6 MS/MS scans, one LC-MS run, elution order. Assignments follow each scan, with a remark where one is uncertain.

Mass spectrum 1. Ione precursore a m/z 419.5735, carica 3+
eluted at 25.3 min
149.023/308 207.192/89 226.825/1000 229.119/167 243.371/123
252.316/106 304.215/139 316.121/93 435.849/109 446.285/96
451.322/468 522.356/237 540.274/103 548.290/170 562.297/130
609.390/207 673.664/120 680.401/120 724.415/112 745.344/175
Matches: no peptide assigned
Observed mass: 1255.699 Da

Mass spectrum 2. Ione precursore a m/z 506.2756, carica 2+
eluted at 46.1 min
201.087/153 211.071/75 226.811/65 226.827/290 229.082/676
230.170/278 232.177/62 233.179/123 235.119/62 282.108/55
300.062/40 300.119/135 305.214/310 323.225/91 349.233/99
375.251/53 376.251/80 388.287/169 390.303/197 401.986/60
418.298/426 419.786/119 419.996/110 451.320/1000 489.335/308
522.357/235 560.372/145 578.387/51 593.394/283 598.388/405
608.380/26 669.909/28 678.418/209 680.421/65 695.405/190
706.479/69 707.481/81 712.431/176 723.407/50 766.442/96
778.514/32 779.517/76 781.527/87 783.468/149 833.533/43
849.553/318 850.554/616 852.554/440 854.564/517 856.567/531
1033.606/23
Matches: no peptide assigned
Observed mass: 1010.537 Da

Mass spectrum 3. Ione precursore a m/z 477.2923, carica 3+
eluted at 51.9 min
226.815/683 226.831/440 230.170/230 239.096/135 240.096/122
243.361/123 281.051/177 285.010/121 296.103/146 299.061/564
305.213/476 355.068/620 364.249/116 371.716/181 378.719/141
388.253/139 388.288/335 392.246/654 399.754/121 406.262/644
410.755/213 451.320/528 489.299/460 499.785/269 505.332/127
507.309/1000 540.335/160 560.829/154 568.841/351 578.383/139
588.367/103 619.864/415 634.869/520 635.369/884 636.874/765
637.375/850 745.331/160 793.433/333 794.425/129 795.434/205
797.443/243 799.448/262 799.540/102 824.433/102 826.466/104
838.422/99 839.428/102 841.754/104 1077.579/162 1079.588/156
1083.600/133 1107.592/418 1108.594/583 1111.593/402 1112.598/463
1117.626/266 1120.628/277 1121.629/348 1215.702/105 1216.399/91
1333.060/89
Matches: no reliable match
Observed mass: 1428.855 Da

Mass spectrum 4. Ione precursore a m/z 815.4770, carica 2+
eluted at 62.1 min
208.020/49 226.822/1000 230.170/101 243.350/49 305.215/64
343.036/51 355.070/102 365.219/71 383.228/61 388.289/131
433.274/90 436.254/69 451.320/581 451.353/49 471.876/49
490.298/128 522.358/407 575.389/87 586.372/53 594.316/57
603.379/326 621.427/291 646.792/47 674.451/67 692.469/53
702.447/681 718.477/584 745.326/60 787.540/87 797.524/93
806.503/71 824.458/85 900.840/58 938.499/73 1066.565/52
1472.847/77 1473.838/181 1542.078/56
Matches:
* (+304.21)-MTSSLNAGLK(+304.21) (prob. 0.90)
PTMs: a TMTpro tag on the N-terminus and a TMTpro tag on K10
Bonds covered: 6 of 9
Organism: Bdellovibrio bacteriovorus
Observed mass: 1628.939 Da
Peak identities: {"451.32": "y1", "621.43": "y3", "824.46": "b5", "938.50": "b6", "806.50": "y5", "436.25": "b1", "674.45": "y4-H2O", "305.22": "intact tag", "692.47": "y4", "1066.57": "b8"}

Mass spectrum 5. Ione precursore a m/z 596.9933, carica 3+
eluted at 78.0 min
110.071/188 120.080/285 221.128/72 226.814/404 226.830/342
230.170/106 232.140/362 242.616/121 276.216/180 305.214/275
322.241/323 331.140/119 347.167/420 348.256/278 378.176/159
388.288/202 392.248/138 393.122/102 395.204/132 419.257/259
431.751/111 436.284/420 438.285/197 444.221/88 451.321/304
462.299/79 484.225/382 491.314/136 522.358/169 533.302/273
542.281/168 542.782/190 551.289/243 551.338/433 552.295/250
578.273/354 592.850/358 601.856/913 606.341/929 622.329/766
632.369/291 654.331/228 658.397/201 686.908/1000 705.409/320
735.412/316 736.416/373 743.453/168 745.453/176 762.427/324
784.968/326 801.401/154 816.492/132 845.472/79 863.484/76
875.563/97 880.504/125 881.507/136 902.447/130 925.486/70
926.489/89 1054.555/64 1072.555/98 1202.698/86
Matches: no reliable match
Observed mass: 1787.958 Da

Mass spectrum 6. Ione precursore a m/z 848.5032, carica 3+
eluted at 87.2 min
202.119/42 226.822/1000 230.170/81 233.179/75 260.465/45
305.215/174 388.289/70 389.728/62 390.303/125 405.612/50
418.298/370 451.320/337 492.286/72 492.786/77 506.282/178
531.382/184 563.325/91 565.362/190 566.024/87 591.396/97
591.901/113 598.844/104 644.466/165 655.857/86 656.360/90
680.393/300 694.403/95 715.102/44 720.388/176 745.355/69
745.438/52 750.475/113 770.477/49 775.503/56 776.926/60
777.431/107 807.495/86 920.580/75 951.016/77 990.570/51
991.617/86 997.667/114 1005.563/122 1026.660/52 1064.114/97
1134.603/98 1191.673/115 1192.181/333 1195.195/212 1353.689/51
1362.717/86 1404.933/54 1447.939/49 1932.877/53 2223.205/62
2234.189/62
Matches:
* (+304.21)-ILLMDDEIDALK(+304.21)NK(+304.21) (prob. 0.99)
PTMs: a TMTpro tag on the N-terminus, a TMTpro tag on K12 and a TMTpro tag on K14
Bonds covered: 10 of 13
Organism: Bdellovibrio bacteriovorus
Observed mass: 2542.488 Da
Peak identities: {"418.30": "b1", "451.32": "y1", "565.36": "y2", "531.38": "b2", "305.22": "intact tag", "644.47": "b3", "390.30": "a1", "1005.56": "b6", "997.67": "y3", "591.90": "y5 2+ iso1", "1134.60": "b7", "591.40": "y5 2+", "1362.72": "b9", "775.50": "b4"}

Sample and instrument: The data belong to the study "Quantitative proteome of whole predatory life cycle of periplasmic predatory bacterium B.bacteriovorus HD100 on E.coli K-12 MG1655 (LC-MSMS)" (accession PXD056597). The biological source of the sample is Bdellovibrio bacteriovorus HD100. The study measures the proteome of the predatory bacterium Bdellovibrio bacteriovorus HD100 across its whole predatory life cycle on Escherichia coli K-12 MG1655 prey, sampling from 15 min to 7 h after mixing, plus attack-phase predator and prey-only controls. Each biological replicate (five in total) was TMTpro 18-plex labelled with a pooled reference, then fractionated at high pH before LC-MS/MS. Recorded for this sample: strain: HD100 and K-12 MG1655; material: cell pellet; genotype: wild type; medium: Ca/HEPES buffer. Peptides were generated by digestion with trypsin. Note that the instrument was Orbitrap Fusion Lumos.